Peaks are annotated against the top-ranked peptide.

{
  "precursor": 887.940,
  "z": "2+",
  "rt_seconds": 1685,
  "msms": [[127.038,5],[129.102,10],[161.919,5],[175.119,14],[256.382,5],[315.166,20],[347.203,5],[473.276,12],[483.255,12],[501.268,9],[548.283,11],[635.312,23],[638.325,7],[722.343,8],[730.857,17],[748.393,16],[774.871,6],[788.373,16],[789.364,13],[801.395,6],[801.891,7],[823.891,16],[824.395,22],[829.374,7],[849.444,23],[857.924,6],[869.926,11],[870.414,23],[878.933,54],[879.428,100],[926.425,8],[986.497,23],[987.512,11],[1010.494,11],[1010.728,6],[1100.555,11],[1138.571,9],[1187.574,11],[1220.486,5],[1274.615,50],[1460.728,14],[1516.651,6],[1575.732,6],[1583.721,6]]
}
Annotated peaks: y1 +R (175.12), y3 +AT (347.20), y5 +SN (548.28), y6 +S (635.31), y7 +L (748.39), y8 +T (849.44), y9 +H (986.50), y10 +N (1100.56), y11 +S (1187.57), y12 +S (1274.62), y14 +SV (1460.73), y14^2+ (730.86), y15 +D (1575.73), y15^2+ (788.37), y16^2+ +A (823.89), b3 +KAD (315.17), b5 +SV (501.27), b8 +SSN (789.36), b9 +H (926.43), y14-NH3^2+ (722.34), b5-H2O (483.26), b16-NH3 (1583.72), parent-H2O^2+ (878.93), parent-NH3^2+ (879.43), y16^2+ 13C (824.40)
Plausible peptides:
1. KADSVSSNHTLSSNATR - high
PTMs: none; Monoisotopic mass: 1773.8606 Da; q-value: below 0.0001; Source protein: Neurotensin receptor type 1 (NTSR1, P30989); Residues: 398-414; Observed mass: 1773.865 Da; Stretches of unproven order: S4-V5, S13-N14, A15-T16

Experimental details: The study's record names Homo sapiens and Mus musculus. Digestion was done with trypsin. The experiment used Q Exactive as its mass spectrometer.